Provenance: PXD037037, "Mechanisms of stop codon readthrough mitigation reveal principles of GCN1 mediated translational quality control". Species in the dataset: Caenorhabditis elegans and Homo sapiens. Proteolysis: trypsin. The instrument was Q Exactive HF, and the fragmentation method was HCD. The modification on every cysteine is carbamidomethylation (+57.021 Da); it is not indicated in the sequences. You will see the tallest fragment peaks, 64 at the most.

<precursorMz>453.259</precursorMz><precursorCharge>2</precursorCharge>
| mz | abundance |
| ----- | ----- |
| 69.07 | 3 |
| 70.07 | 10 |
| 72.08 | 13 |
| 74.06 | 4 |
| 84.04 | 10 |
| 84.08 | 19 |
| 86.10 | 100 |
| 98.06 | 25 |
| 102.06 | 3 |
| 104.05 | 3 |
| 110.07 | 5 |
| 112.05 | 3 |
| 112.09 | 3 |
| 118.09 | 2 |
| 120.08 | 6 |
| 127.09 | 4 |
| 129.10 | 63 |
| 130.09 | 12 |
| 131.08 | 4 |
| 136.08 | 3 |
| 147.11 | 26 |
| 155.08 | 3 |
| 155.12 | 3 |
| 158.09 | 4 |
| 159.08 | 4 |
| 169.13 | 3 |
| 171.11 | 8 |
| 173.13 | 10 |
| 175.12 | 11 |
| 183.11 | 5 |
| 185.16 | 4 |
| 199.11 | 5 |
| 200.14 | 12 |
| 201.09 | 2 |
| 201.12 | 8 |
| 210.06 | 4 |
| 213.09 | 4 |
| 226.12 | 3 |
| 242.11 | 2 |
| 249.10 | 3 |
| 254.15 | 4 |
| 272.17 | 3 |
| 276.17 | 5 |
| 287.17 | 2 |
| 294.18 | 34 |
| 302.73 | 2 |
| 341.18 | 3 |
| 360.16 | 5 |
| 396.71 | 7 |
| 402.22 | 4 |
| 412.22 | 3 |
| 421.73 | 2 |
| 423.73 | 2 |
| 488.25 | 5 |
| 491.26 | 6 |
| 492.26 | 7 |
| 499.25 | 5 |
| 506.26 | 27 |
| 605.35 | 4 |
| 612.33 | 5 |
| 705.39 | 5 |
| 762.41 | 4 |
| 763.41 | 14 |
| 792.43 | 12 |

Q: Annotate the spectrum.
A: 70.07 [imm. P], 84.08 [imm. K-NH3], 86.10 [imm. L/I], 120.08 [imm. F], 129.10 [y1-H2O], 130.09 [y1-NH3], 131.08 [int SA-CO], 147.11 [y1], 159.08 [int SA], 173.13 [a2], 183.11 [b2-H2O], 200.14 [int AK], 201.12 [b2], 213.09 [int PD], 254.15 [b3-H2O], 276.17 [y2-H2O], 287.17 [int SAK], 294.18 [y2], 341.18 [int KPD], 360.16 [int PDF], 396.71 [y7^2], 412.22 [int AKPD], 488.25 [y4-H2O], 506.26 [y4], 612.33 [b6], 705.39 [y6], 792.43 [y7]

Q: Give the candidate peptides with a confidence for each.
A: ISAKPDFK (confidence 0.98)

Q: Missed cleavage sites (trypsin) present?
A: No.

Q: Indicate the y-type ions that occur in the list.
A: y1, y2, y4, y6 and y7.